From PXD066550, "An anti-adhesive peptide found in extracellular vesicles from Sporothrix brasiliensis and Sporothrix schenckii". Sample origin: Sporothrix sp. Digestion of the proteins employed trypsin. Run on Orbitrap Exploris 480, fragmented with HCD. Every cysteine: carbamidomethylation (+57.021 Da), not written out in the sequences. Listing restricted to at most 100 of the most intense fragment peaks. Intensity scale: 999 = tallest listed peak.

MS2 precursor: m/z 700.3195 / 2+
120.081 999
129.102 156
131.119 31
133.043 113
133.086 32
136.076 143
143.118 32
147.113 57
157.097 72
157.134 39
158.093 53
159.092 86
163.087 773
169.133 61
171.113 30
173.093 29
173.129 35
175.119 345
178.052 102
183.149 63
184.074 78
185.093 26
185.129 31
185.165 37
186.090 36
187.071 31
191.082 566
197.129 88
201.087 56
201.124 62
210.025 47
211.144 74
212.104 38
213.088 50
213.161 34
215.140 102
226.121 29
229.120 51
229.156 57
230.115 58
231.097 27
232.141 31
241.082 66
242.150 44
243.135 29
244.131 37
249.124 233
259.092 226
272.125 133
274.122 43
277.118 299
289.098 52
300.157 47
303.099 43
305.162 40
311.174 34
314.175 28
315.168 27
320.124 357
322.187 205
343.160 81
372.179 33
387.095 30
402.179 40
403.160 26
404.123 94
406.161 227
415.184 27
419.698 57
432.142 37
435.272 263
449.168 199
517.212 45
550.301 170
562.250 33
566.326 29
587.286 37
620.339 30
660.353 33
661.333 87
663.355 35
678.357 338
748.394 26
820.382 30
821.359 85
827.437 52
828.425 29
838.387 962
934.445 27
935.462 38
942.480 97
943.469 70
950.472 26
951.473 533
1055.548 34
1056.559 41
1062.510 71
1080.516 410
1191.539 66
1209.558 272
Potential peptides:
  (carb)-FEELCQDLFR (fair)
Neutral mass: 1398.624 Da
Fragment matches:
y1 175.119
y2 322.187
y3 435.272
y4 550.301
y5 678.357
y6 838.387
y6++ 419.698
y7 951.473
y8 1080.516
y9 1209.558
b1 191.082
b2 320.124
b3 449.168
b4 562.250
y1-NH3 158.093
y2-NH3 305.162
y5-H2O 660.353
y5-NH3 661.333
y6-H2O 820.382
y6-NH3 821.359
y7-NH3 934.445
y8-H2O 1062.510
y9-H2O 1191.539
a1 163.087
int DL-CO 201.124
int EL-CO 215.140
int DL 229.120
int EE-CO 231.097
int EE-H2O 241.082
int EL 243.135
int EE 259.092
int LC 274.122
int CQ 289.098
int EEL 372.179
int LCQ 402.179
int CQD 404.123
int LCQD 517.212
F immonium 120.081
C(cam) immonium 133.043